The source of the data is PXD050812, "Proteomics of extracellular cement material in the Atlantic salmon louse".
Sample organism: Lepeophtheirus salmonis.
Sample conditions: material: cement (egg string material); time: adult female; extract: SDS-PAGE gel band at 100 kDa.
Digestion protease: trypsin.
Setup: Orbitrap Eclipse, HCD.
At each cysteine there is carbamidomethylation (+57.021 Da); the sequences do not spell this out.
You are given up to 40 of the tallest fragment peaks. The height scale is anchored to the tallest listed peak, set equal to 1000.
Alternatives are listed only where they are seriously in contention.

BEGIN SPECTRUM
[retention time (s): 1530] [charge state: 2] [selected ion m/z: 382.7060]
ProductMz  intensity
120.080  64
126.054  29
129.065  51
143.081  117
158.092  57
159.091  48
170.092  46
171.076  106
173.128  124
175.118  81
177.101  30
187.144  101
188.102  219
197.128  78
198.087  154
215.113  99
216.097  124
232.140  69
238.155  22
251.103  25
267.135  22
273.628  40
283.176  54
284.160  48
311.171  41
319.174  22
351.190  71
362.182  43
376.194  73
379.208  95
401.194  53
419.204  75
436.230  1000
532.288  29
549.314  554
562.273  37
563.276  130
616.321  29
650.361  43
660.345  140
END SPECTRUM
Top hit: NTIGFGR
Confidence in the match: 99%
Alternative assignments: none found
Modified residues: none
Monoisotopic mass: 763.3977 Da
Error: -0.3 ppm
Backbone bonds with an ion: 6 of 6
Neutral mass: 763.397 Da
Stretches of unproven order: none
Fragment assignments:
m/z 436.230: y(4)
m/z 549.314: y(5)
m/z 188.102: a(2)
m/z 198.087: b(2)-H2O
m/z 216.097: b(2)
m/z 215.113: y(2)-NH3
m/z 379.208: y(3)
m/z 175.118: y(1)
m/z 419.204: y(4)-NH3
m/z 232.140: y(2)
m/z 120.080: imm. F
m/z 158.092: y(1)-NH3
m/z 650.361: y(6)
m/z 362.182: y(3)-NH3
m/z 311.171: b(3)-H2O
m/z 532.288: y(5)-NH3